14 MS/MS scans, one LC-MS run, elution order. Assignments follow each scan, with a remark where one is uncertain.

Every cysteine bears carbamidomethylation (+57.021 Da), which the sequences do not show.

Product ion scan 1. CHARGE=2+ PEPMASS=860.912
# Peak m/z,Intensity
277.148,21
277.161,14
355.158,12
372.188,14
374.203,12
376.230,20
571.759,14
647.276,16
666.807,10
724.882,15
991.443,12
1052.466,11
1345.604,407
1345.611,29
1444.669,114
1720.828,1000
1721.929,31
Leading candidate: YLVPQECGNKEEVR (60%)
What each peak is: 376.230 [b(3)+] | 991.443 [y(8)+] | 1345.611 [y(11)+] | 1444.669 [y(12)+] | 1720.828 [prec+]

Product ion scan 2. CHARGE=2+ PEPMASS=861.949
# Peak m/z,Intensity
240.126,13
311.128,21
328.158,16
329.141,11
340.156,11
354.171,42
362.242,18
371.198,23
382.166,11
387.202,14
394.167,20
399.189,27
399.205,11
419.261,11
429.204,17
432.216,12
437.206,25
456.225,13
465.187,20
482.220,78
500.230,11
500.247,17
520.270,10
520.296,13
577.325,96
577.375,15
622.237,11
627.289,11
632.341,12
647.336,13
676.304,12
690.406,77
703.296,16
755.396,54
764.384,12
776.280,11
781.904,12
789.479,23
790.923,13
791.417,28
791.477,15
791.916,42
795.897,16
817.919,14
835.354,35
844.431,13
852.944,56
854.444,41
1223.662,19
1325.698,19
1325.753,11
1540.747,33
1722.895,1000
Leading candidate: AAANATGYDVVLGTGSKK (99%)
What each peak is: 328.158 [b(4)+] | 362.242 [y(3)+] | 382.166 [b(5)-NH3+] | 399.205 [b(5)+] | 419.261 [y(4)+] | 500.247 [b(6)+] | 577.325 [y(6)+] | 690.406 [y(7)+] | 703.296 [b(8)-NH3+] | 755.396 [y(15)++] | 781.904 [y(16)-H2O++] | 789.479 [y(8)+] | 790.923 [y(16)++] | 817.919 [y(17)-NH3++] | 835.354 [b(9)+] | 852.944 [prec-H2O++] | 1223.662 [y(12)+] | 1722.895 [prec+]

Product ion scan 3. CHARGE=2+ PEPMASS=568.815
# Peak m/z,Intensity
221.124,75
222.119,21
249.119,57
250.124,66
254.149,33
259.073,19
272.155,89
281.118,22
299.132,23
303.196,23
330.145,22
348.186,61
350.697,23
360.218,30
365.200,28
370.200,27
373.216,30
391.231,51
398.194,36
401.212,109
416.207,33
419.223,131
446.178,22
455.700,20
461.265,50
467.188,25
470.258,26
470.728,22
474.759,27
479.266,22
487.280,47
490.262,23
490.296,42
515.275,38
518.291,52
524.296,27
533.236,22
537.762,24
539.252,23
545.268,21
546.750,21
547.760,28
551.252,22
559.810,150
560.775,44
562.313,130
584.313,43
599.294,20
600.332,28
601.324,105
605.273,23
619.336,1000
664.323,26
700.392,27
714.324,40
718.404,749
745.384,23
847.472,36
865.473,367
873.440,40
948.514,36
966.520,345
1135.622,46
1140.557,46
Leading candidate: AVTFVGTTGVGK (99%)
What each peak is: 221.124 [TF-CO internal] | 249.119 [TF internal] | 254.149 [b(3)-H2O+] | 272.155 [b(3)+] | 303.196 [y(3)+] | 348.186 [VTF internal] | 350.697 [y(8)-H2O++] | 360.218 [y(4)+] | 391.231 [a(4)+] | 401.212 [b(4)-H2O+] | 419.223 [b(4)+] | 461.265 [y(5)+] | 474.759 [y(10)-H2O++] | 490.296 [a(5)+] | 518.291 [b(5)+] | 524.296 [y(11)-H2O++] | 559.810 [prec-H2O++] | 562.313 [y(6)+] | 601.324 [y(7)-H2O+] | 619.336 [y(7)+] | 700.392 [y(8)-H2O+] | 718.404 [y(8)+] | 847.472 [y(9)-H2O+] | 865.473 [y(9)+] | 948.514 [y(10)-H2O+] | 966.520 [y(10)+]

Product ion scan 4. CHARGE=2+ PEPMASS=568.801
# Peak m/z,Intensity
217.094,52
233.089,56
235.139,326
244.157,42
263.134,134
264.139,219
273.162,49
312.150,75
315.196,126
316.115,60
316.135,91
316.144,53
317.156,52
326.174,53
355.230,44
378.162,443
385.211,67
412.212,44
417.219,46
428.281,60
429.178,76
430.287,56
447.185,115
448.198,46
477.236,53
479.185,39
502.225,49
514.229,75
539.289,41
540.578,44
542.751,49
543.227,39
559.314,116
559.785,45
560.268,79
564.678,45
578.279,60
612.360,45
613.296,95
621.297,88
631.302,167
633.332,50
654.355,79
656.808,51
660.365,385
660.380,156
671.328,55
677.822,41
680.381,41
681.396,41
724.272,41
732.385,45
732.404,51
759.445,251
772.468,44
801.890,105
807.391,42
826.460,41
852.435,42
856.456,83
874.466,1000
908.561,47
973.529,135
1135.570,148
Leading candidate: YVDVTMIAPK (99%)
What each peak is: 235.139 [a(2)+] | 263.134 [b(2)+] | 315.196 [y(3)+] | 378.162 [b(3)+] | 428.281 [y(4)+] | 447.185 [DVTM internal] | 477.236 [b(4)+] | 559.314 [y(5)+] | 560.268 [b(5)-H2O+] | 578.279 [b(5)+] | 660.380 [y(6)+] | 759.445 [y(7)+] | 856.456 [y(8)-H2O+] | 874.466 [y(8)+] | 973.529 [y(9)+]

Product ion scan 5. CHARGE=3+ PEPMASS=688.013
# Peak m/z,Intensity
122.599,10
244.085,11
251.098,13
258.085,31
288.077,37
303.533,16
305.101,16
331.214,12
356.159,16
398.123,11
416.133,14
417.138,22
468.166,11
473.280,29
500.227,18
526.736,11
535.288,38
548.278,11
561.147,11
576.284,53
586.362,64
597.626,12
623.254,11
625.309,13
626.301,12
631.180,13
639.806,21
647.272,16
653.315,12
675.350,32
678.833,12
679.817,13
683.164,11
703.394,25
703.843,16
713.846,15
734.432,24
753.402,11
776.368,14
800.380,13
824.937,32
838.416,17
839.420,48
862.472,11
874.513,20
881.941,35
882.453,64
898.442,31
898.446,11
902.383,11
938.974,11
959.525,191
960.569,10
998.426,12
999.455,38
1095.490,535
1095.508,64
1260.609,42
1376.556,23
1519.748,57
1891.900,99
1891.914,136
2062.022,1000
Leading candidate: GIEDKLQEAYPDWSVRR (90%)
What each peak is: 331.214 [y(2)+] | 639.806 [y(10)++] | 703.394 [y(5)+] | 703.843 [y(11)++] | 881.941 [y(14)++] | 898.446 [y(7)-NH3+] | 1260.609 [y(10)-H2O+] | 1519.748 [y(12)+] | 1891.914 [y(15)+] | 2062.022 [prec+]
Another precursor seems to contribute: DGDQPEFLQAVR/2 at m/z 687.83, with 473.280 [y(4)+] | 586.362 [y(5)+] | 862.472 [y(7)+] | 902.383 [b(8)+] | 959.525 [y(8)+]

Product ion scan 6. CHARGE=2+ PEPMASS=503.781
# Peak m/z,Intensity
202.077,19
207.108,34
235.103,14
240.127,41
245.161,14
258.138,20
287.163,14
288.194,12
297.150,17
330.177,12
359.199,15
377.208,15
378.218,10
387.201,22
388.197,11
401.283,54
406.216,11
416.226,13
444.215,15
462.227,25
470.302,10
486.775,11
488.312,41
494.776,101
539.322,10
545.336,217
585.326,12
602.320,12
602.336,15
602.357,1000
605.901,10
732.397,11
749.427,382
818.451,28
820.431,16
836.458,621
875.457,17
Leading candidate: GLSFGGSLIR (99%)
What each peak is: 258.138 [b(3)+] | 387.201 [b(4)-H2O+] | 401.283 [y(3)+] | 444.215 [b(5)-H2O+] | 462.227 [b(5)+] | 470.302 [y(4)-H2O+] | 488.312 [y(4)+] | 494.776 [prec-H2O++] | 545.336 [y(5)+] | 585.326 [y(6)-NH3+] | 602.357 [y(6)+] | 732.397 [y(7)-NH3+] | 749.427 [y(7)+] | 818.451 [y(8)-H2O+] | 836.458 [y(8)+]

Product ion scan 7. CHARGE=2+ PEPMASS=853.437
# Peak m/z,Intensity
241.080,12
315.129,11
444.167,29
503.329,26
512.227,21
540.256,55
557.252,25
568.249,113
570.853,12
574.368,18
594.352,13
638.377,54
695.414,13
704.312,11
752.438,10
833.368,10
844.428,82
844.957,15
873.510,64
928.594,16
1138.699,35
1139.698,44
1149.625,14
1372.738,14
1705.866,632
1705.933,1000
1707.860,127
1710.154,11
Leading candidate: EGEQIFEGELASLKR (90%)
What each peak is: 444.167 [b(4)+] | 503.329 [y(4)+] | 557.252 [b(5)+] | 574.368 [y(5)+] | 704.312 [b(6)+] | 833.368 [b(7)+] | 844.428 [prec-H2O++] | 873.510 [y(8)+] | 1149.625 [y(10)+] | 1372.738 [y(12)-H2O+] | 1705.866 [prec+]

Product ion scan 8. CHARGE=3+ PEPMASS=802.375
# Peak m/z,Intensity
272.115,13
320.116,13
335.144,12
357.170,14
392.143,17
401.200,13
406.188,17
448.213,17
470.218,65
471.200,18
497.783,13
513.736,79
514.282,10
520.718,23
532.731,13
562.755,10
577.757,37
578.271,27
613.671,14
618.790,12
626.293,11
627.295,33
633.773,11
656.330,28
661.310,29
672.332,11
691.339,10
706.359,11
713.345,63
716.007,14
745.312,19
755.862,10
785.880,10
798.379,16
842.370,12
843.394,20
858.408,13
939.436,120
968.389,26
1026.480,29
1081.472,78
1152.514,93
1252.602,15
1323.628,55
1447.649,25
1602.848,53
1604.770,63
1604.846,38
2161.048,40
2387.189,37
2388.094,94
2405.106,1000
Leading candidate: DEFGDKFEIAVAGSPEGHIACR (99%)
What each peak is: 335.144 [y(2)+] | 357.170 [y(6)++] | 392.143 [b(3)+] | 406.188 [y(3)+] | 448.213 [FGDK internal] | 470.218 [y(8)++] | 513.736 [y(9)++] | 532.731 [b(9)-NH3++] | 577.757 [y(11)++] | 618.790 [y(12)-NH3++] | 626.293 [b(11)++] | 627.295 [y(12)++] | 656.330 [y(5)+] | 713.345 [y(6)+] | 842.370 [y(7)+] | 939.436 [y(8)+] | 968.389 [b(8)+] | 1026.480 [y(9)+] | 1081.472 [b(9)+] | 1152.514 [b(10)+] | 2161.048 [y(20)+] | 2405.106 [prec+]

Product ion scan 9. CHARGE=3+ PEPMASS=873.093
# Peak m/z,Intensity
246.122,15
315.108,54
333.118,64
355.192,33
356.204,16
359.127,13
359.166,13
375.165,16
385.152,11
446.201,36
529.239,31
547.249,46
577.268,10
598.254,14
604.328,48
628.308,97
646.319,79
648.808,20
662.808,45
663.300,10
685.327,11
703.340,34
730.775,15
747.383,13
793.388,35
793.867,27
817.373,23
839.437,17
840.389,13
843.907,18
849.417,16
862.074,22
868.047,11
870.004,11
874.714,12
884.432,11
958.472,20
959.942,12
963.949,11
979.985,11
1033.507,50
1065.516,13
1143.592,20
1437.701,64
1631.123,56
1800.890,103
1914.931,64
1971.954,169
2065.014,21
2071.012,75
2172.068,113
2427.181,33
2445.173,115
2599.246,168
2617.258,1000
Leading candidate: ATCLTVGNPHCIIFTDNVSAEAVK (90%)
What each peak is: 315.108 [b(3)-H2O+] | 333.118 [b(3)+] | 375.165 [TCL internal] | 446.201 [b(4)+] | 529.239 [b(5)-H2O+] | 547.249 [b(5)+] | 604.328 [y(6)+] | 628.308 [b(6)-H2O+] | 646.319 [b(6)+] | 662.808 [b(12)++] | 685.327 [b(7)-H2O+] | 703.340 [b(7)+] | 817.373 [b(8)+] | 843.907 [y(15)-NH3++] | 849.417 [y(23)+++] | 1033.507 [y(10)+] | 1437.701 [b(13)+] | 1800.890 [y(16)+] | 1914.931 [y(17)+] | 1971.954 [y(18)+] | 2071.012 [y(19)+] | 2172.068 [y(20)+] | 2427.181 [y(22)-H2O+] | 2445.173 [y(22)+] | 2617.258 [prec+]

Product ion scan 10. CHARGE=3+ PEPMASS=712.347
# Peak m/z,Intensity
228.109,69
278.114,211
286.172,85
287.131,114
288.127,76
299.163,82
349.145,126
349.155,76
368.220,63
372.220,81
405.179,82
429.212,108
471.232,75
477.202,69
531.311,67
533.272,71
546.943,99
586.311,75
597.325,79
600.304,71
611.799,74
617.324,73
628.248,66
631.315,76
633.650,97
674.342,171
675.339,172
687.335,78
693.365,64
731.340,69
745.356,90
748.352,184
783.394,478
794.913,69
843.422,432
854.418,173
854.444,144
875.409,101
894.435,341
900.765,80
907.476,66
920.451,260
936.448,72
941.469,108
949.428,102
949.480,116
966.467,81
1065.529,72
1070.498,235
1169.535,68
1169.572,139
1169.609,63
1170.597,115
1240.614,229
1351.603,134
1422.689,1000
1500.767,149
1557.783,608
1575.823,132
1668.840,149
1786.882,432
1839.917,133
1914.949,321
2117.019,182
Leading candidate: GYGATQGIFAVESAADELAHK (99%)
What each peak is: 278.114 [b(3)+] | 349.155 [b(4)+] | 471.232 [y(9)++] | 597.325 [y(5)+] | 611.799 [y(12)-H2O++] | 731.340 [b(8)-NH3+] | 748.352 [b(8)+] | 783.394 [y(7)+] | 843.422 [y(16)++] | 854.444 [y(8)+] | 920.451 [y(18)-H2O++] | 941.469 [y(9)+] | 949.428 [b(10)-NH3+] | 949.480 [y(19)-NH3++] | 966.467 [b(10)+] | 1065.529 [b(11)+] | 1070.498 [y(10)+] | 1169.572 [y(11)+] | 1240.614 [y(12)+] | 1500.767 [y(14)+] | 1557.783 [y(15)+] | 1668.840 [y(16)-NH3+] | 1786.882 [y(17)+] | 1839.917 [y(18)-H2O+] | 1914.949 [y(19)+]

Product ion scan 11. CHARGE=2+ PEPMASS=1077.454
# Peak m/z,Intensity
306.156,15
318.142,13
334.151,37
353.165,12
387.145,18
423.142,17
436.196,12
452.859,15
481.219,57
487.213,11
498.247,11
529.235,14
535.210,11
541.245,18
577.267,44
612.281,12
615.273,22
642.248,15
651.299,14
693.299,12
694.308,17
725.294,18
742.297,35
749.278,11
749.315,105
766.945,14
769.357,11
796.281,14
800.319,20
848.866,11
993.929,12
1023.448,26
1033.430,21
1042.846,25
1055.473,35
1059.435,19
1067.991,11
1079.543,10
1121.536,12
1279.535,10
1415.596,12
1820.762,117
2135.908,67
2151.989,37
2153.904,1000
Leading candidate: FWFCTGSQDLYGDECLR (90%)
What each peak is: 306.156 [a(2)+] | 334.151 [b(2)+] | 481.219 [b(3)+] | 577.267 [y(4)+] | 742.297 [b(5)+] | 749.315 [y(6)+] | 1820.762 [y(15)+]

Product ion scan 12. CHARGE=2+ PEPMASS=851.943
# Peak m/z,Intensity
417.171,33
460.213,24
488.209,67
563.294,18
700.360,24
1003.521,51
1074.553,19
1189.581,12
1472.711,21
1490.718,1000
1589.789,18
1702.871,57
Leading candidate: LVPGFDAPTELTWTR (90%)
What each peak is: 488.209 [PGFDA internal] | 563.294 [y(4)+] | 700.360 [b(7)+] | 1003.521 [y(8)+] | 1074.553 [y(9)+] | 1189.581 [y(10)+] | 1472.711 [y(13)-H2O+] | 1490.718 [y(13)+] | 1589.789 [y(14)+] | 1702.871 [prec+]

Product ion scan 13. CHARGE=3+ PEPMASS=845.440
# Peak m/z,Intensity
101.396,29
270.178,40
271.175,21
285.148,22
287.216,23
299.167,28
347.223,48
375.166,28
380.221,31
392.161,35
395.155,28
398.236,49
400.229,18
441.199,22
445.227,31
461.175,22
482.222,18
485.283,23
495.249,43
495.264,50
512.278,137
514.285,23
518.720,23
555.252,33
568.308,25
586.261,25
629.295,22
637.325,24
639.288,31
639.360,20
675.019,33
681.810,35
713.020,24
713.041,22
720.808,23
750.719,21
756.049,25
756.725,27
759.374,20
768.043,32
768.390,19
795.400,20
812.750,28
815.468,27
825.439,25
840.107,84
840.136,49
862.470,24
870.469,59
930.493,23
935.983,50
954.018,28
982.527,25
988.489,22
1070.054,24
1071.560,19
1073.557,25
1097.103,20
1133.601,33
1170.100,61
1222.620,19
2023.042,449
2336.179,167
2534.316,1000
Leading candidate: VVAQNPGEPEFHQAVKEVLDSLK (90%)
What each peak is: 270.178 [b(3)+] | 299.167 [VAQ internal] | 347.223 [y(3)+] | 380.221 [b(4)-H2O+] | 398.236 [b(4)+] | 445.227 [y(4)-NH3+] | 495.249 [b(5)-NH3+] | 512.278 [b(5)+] | 639.288 [PEFHQ internal] | 795.400 [b(8)+] | 870.469 [y(15)++] | 2023.042 [y(18)+] | 2336.179 [y(21)+] | 2534.316 [prec+]

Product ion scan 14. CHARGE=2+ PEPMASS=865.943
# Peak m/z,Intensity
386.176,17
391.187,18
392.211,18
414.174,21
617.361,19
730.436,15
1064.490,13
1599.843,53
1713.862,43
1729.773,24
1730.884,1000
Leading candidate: MPGQTGANLMILLESR (90%)
What each peak is: 391.187 [y(3)+] | 414.174 [b(4)+] | 617.361 [y(5)+] | 730.436 [y(6)+] | 1599.843 [y(15)+]

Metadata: Digestion protease: trypsin.